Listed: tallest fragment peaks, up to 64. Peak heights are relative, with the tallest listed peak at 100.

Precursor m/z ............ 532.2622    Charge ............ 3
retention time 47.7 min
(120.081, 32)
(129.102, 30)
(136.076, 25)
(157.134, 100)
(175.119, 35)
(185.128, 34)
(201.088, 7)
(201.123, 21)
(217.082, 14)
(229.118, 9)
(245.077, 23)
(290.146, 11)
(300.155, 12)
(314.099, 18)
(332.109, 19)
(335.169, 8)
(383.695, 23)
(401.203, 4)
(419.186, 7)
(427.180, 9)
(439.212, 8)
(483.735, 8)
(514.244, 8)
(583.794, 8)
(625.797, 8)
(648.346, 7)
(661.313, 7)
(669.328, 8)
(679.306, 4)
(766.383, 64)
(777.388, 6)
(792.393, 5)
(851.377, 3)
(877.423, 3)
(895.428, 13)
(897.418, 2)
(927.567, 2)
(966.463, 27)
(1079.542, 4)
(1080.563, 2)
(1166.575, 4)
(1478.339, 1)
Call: ALDESLAEPHLEDR, probability 99%
Monoisotopic mass: 1593.7635 Da | Precursor error: +0.8 ppm | Share of listed intensity explained: 77% | Bond coverage: 11 of 13 | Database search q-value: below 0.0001 | Order not shown by the fragments: A1-L2, H10-L11
Assigned peaks: 157.13 (a2), 175.12 (y1), 185.13 (b2), 201.09 (AE internal), 201.12 (SL internal), 217.08 (ES internal), 229.12 (LD internal), 245.08 (DE internal), 290.15 (y2), 300.16 (b3), 314.10 (DES-H2O internal), 332.11 (DES internal), 335.17 (y5^2+), 383.70 (y6^2+), 401.20 (ESLA internal), 419.19 (y3), 439.21 (y7-H2O^2+), 483.74 (y8^2+), 583.79 (y10^2+), 669.33 (y5), 766.38 (y6), 877.42 (y7-H2O), 895.43 (y7), 966.46 (y8), 1079.54 (y9), 1166.58 (y10)

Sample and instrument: Sampled organism(s): Mus musculus. Experimental condition: material: nuclear extract; extract: GFP-trap immunoprecipitate. For digestion, trypsin was used. MS instrument: Q Exactive HF-X | fragmentation: HCD.